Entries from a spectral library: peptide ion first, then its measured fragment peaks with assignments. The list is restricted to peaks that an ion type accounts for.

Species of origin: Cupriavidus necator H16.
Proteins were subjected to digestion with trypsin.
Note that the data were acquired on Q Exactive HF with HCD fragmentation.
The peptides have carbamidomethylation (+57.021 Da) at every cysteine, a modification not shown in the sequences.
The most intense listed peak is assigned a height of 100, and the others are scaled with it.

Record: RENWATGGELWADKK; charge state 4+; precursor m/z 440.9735
```text
129.102 | 32 <y1-H2O>
129.595 | 5 <y2-NH3++>
130.086 | 9 <y1-NH3>
131.082 | 7 <int. TG-CO>
147.113 | 15 <y1>
159.076 | 16 <int. TG>
159.092 | 100 <W immonium>
187.072 | 9 <int. GE>
216.098 | 9 <int. TGG>
244.093 | 13 <int. EN>
244.129 | 8 <int. DK>
257.197 | 6 <y2-H2O>
275.208 | 41 <y2>
284.635 | 9 <b4-H2O++>
285.126 | 12 <b4-NH3++>
286.151 | 8 <b2>
293.641 | 5 <b4++>
345.140 | 10 <int. TGGE>
357.177 | 5 <int. GGEL>
372.200 | 9 <a3>
373.151 | 5 <int. WAD>
390.235 | 15 <y3>
400.194 | 47 <b3>
427.698 | 8 <b8-H2O++>
461.272 | 40 <y4>
473.753 | 9 <y8++>
492.220 | 16 <b9-H2O++>
501.248 | 5 <int. WADK>
502.264 | 23 <y9++>
543.782 | 5 <y10-H2O++>
552.788 | 36 <y10++>
558.279 | 30 <a4>
579.302 | 5 <y11-H2O++>
586.273 | 49 <b4>
629.311 | 5 <a5>
647.351 | 39 <y5>
657.310 | 14 <b5>
760.435 | 20 <y6>
889.476 | 4 <y7>
946.499 | 10 <y8>
983.433 | 16 <b9-H2O>
1003.521 | 13 <y9>
```
Probability: 99%

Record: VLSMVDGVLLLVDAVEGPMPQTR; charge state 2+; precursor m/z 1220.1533
```text
175.119 | 7 <y1>
213.160 | 7 <b2>
276.167 | 7 <y2>
282.181 | 7 <b3-H2O>
300.192 | 12 <b3>
431.232 | 10 <b4>
433.175 | 8 <int. SMVD>
501.278 | 37 <y4>
530.300 | 7 <b5>
645.327 | 7 <b6>
684.338 | 17 <b7-H2O>
702.349 | 22 <b7>
729.370 | 25 <y6>
773.421 | 7 <a8>
783.406 | 12 <b8-H2O>
786.393 | 100 <y7>
801.421 | 26 <b8>
896.496 | 10 <b9-H2O>
914.505 | 25 <b9>
915.431 | 47 <y8>
1009.581 | 8 <b10-H2O>
1014.502 | 22 <y9>
1027.587 | 19 <b10>
1085.540 | 42 <y10>
1140.670 | 7 <b11>
1200.567 | 79 <y11>
1299.636 | 87 <y12>
1412.720 | 86 <y13>
1525.804 | 65 <y14>
1638.890 | 80 <y15>
1737.945 | 7 <y16>
1794.984 | 20 <y17>
1910.005 | 24 <y18>
2009.076 | 7 <y19>
```
Probability: 99%